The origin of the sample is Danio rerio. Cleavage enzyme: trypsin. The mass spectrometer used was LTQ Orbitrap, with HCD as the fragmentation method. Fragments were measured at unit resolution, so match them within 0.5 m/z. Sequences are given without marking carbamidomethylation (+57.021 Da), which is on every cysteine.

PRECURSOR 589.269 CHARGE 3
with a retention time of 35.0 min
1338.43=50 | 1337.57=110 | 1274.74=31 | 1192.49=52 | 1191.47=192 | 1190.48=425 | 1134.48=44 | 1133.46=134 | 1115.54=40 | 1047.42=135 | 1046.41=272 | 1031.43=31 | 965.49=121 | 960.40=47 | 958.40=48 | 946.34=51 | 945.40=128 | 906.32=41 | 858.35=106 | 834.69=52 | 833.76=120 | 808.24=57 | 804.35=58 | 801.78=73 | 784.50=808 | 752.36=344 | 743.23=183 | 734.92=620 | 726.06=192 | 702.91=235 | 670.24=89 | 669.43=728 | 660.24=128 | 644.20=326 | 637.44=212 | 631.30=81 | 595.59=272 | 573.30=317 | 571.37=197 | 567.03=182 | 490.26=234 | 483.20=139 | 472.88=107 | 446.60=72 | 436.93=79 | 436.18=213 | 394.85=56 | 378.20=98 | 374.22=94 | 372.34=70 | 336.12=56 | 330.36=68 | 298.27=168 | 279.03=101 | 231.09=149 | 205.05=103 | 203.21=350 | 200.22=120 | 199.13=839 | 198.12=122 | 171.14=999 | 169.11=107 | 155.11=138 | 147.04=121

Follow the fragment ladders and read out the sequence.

The 3+ precursor ion, m/z 589.269, has neutral mass 1764.785 Da.

y series | from C-terminus | start H2O + H+ (19.018):
y1 147.04: +128.02 = K/Q
y3 436.18: +289.14 = a mass that would fit C(+57.02) + E
y4 573.30: +137.12 = H
y5 644.20: +70.90 = A
y6 743.23: +99.03 = V
y7 858.35: +115.12 = D
y8 945.40: +87.05 = S
y9 1046.41: +101.01 = T
y10 1133.46: +87.05 = S
y11 1190.48: +57.02 = G
y12 1337.57: +147.09 = perhaps F, or M(+15.99)
Beyond the last y ion, up to the whole peptide (MH+): 428.22 = an unresolved gap

We read the b series from the N-terminus, starting from a proton (1.007):
b2 199.13: +198.12 = a mass that would fit P + T, or V + V
b3 298.27: +99.14 = V

The complement of y 1337.57 lies 130.96 from b 298.27: M

Sequence with mass gaps: (198.12 Da)VM(147.09 Da)GSTSDVAH(289.14 Da)(K/Q).

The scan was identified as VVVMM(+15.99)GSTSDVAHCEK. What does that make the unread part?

198.12 = VV (calculated 198.137)
147.09 = M(+15.99) (calculated 147.035)
289.14 = C(+57.02)E (calculated 289.073)
The peptide's calculated mass is 1764.784 Da.

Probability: 0.95
Other candidates: VVVM(+15.99)MGSTSDVAHCEK (prob. 0.05)
Assigned peaks (first sequence):
* 147.04 = y1
* 171.14 = a2
* 199.13 = b2
* 298.27 = b3
* 372.34 = y6^2+
* 436.18 = y3
* 490.26 = y13^3+
* 567.03 = y10^2+
* 573.30 = y4
* 595.59 = y11^2+
* 644.20 = y5
* 660.24 = y12-H2O^2+
* 669.43 = y12^2+
* 734.92 = y13^2+
* 743.23 = y6
* 784.50 = y14^2+
* 833.76 = y15^2+
* 858.35 = y7
* 945.40 = y8
* 946.34 = y8 iso1
* 1046.41 = y9
* 1047.42 = y9 iso1
* 1115.54 = y10-H2O
* 1133.46 = y10
* 1134.48 = y10 iso1
* 1190.48 = y11
* 1191.47 = y11 iso1
* 1337.57 = y12
* 1338.43 = y12 iso1